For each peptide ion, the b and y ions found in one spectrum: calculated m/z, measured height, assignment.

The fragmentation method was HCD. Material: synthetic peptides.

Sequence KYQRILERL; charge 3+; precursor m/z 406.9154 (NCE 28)
'132.102' '3' y_1
'265.668' '1' y_4²⁺
'288.203' '14' y_2
'288.666' '6' b_4²⁺
'292.166' '2' b_2
'400.261' '10' y_6²⁺
'417.246' '26' y_3
'420.224' '2' b_3
'464.290' '169' y_7²⁺
'466.272' '6' b_7²⁺
'530.330' '34' y_4
'545.822' '1000' y_8²⁺
'643.414' '19' y_5

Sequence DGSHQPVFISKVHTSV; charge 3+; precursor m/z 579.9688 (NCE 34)
'118.086' '128' y_1
'173.056' '57' b_2
'205.118' '292' y_2
'260.088' '12' b_3
'263.106' '90' b_5²⁺
'306.166' '34' y_3
'311.633' '143' b_6²⁺
'335.698' '29' y_6²⁺
'361.167' '193' b_7²⁺
'379.214' '85' y_7²⁺
'397.147' '230' b_4
'434.701' '95' b_8²⁺
'435.756' '65' y_8²⁺
'443.225' '328' y_4
'509.290' '66' y_9²⁺
'525.205' '1000' b_5
'534.759' '11' b_10²⁺
'542.293' '112' y_5
'607.351' '30' y_11²⁺
'622.258' '123' b_6
'670.388' '80' y_6
'716.870' '58' b_13²⁺
'721.326' '410' b_7
'739.909' '7' y_13²⁺
'757.420' '371' y_7
'868.395' '272' b_8
'870.504' '111' y_8
'981.479' '35' b_9
'1017.573' '95' y_9
'1068.511' '8' b_10

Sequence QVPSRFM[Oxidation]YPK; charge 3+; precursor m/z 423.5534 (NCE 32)
'147.113' '184' y_1
'228.134' '91' b_2
'244.166' '679' y_2
'407.229' '102' y_3
'429.221' '24' y_6²⁺
'472.737' '321' y_7²⁺
'513.247' '49' b_8²⁺
'521.263' '1000' y_8²⁺
'554.264' '33' y_4
'570.797' '21' y_9²⁺
'944.466' '73' y_7

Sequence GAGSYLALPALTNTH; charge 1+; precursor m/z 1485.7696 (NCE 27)
'371.167' '26' y_3
'472.215' '42' y_4
'549.267' '18' b_6
'585.299' '59' y_5
'620.304' '57' b_7
'733.388' '110' b_8
'753.389' '1000' y_7
'830.441' '18' b_9
'866.473' '176' y_8
'901.478' '44' b_10
'937.510' '101' y_9
'1014.562' '77' b_11
'1050.594' '51' y_10
'1115.609' '40' b_12
'1213.658' '26' y_11
'1229.652' '19' b_13
'1300.690' '15' y_12
'1330.700' '70' b_14
'1357.711' '51' y_13